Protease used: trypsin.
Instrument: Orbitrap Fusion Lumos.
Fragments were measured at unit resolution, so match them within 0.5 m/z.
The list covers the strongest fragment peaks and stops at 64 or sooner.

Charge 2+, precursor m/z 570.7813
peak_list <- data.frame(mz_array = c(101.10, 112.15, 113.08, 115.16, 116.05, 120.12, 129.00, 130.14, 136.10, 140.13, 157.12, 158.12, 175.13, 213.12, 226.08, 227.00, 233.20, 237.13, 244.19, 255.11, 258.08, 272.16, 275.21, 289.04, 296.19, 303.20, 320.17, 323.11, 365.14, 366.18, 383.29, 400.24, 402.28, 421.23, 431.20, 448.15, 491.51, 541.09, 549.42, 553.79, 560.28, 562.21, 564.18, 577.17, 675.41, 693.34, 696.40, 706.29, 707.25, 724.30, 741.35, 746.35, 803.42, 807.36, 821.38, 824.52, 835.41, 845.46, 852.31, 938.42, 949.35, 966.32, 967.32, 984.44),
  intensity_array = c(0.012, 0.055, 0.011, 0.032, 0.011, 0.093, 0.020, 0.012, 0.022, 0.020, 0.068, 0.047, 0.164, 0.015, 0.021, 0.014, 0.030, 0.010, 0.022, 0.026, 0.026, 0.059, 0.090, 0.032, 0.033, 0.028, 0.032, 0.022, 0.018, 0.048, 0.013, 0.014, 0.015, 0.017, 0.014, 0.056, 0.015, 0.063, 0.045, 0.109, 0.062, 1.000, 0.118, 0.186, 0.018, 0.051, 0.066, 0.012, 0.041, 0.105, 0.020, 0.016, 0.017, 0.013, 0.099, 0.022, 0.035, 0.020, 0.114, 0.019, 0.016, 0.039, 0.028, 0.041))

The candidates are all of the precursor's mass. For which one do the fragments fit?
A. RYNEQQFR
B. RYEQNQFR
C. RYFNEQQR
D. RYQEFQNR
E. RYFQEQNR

D

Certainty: 99%
Assignments: {"imm. F": 120.12, "imm. Y": 136.10, "y1-H2O": 157.12, "y1": 175.13, "y2-NH3": 272.16, "y2": 289.04, "b2-NH3": 303.20, "b2": 320.17, "b3": 448.15, "b4-NH3": 560.28, "parent-H2O^2+": 562.21, "y4": 564.18, "b4": 577.17, "y5": 693.34, "b5-NH3": 707.25, "b5": 724.30, "y6": 821.38, "b6-NH3": 835.41, "b6": 852.31, "y7": 984.44}